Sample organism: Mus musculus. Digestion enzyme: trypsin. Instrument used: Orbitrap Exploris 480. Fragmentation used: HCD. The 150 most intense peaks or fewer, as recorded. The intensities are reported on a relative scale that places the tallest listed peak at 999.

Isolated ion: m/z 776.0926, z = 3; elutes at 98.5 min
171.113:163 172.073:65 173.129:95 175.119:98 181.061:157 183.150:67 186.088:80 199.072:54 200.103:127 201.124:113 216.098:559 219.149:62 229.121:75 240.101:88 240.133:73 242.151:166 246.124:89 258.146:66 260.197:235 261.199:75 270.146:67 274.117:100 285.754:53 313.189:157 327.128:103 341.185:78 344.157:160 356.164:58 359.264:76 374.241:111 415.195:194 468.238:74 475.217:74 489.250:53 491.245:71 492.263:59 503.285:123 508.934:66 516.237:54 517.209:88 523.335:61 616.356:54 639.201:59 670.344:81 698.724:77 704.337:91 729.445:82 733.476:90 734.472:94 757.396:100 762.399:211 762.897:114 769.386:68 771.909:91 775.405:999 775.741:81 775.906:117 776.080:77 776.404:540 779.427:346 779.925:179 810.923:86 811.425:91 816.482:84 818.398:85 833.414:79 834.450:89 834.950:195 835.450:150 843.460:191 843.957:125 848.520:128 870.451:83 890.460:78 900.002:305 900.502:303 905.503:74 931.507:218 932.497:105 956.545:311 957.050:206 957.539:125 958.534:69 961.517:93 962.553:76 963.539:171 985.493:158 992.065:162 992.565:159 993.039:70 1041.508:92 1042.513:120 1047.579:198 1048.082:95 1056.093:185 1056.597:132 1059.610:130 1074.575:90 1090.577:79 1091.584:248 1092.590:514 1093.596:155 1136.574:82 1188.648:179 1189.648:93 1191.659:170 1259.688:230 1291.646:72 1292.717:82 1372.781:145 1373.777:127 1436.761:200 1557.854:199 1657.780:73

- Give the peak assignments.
  260.197 y2, 374.241 y3, 503.285 y4, 729.445 y6, 816.482 y7, 931.507 y8, 1059.610 y9, 1188.648 y10, 1259.688 y11, 1372.781 y12, 1557.854 y14, 779.427 y14++, 843.460 y15++, 900.002 y16++, 956.545 y17++, 992.065 y18++, 1056.093 y19++, 216.098 b2, 344.157 b3, 415.195 b4, 1090.577 b20++, 834.450 y15-H2O++, 834.950 y15-NH3++, 1047.579 y19-NH3++, 199.072 b2-NH3, 327.128 b3-NH3, 173.129 int SL-CO, 186.088 int QG, 200.103 int QA, 201.124 int SL, 240.133 int EK-H2O, 242.151 int LQ, 258.146 int EK, 313.189 int QAL, 261.199 y2 13C, 779.925 y14++ 13C, 835.450 y15-NH3++ 13C, 843.957 y15++ 13C, 900.502 y16++ 13C, 957.050 y17++ 13C, 992.565 y18++ 13C, 1048.082 y19-NH3++ 13C, 1056.597 y19++ 13C, 1189.648 y10 13C, 1373.777 y12 13C

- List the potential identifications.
  1. SQQALLQGQLAEKDSLIENLK 0.99

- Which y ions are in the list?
  y2, y3, y4, y6, y7, y8, y9, y10, y11, y12, y14, y15, y16, y17, y18 and y19.

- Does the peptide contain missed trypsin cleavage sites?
  Uncut after K13; total 1.

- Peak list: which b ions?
  b2, b3, b4 and b20.

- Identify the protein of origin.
  General vesicular transport factor p115 (Uso1, Q9Z1Z0), residues 744 to 764.